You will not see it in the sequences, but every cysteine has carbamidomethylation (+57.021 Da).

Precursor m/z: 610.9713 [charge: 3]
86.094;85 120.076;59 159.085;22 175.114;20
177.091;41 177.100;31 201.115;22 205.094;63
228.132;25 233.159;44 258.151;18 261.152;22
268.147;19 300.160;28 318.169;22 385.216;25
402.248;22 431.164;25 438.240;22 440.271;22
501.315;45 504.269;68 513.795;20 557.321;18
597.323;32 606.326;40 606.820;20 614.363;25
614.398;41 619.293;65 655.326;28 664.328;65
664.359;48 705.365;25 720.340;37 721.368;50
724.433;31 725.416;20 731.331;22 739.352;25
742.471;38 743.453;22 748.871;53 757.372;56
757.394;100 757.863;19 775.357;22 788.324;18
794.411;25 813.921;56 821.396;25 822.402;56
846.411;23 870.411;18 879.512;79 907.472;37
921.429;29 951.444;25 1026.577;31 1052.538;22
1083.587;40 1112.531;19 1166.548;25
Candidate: GFLWDEGFHQLVVQR (almost certain)
PTMs: none
Formula: C86H123N23O22
Precursor mass error: -15.9 ppm
Intensity explained: 44%
Protein: Mannosyl-oligosaccharide glucosidase (MOGS, Q13724)
Protein positions: 447-461
Measured neutral mass: 1829.892 Da
Order taken from the database: G1-F2, V13-R15
Ions assigned: L/I immonium at 86.094; a2 at 177.100; b2 at 205.094; internal VQ at 228.132; y3-17 at 385.216; y3 at 402.248; y4 at 501.315; b4 at 504.269; y8^2 at 513.795; y10^2 at 606.820; y5 at 614.398; b5 at 619.293; y11-18^2 at 655.326; y11^2 at 664.328; y6-17 at 725.416; y6 at 742.471; y12-17^2 at 748.871; y12^2 at 757.372; y13^2 at 813.921; y7 at 879.512; y8 at 1026.577; y9 at 1083.587

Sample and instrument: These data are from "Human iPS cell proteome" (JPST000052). The sample comes from Homo sapiens. Sample details: strain: 201B7 (induced pluripotent stem cell line); material: cells. The proteins were cleaved with trypsin. Source instrument: TripleTOF 5600.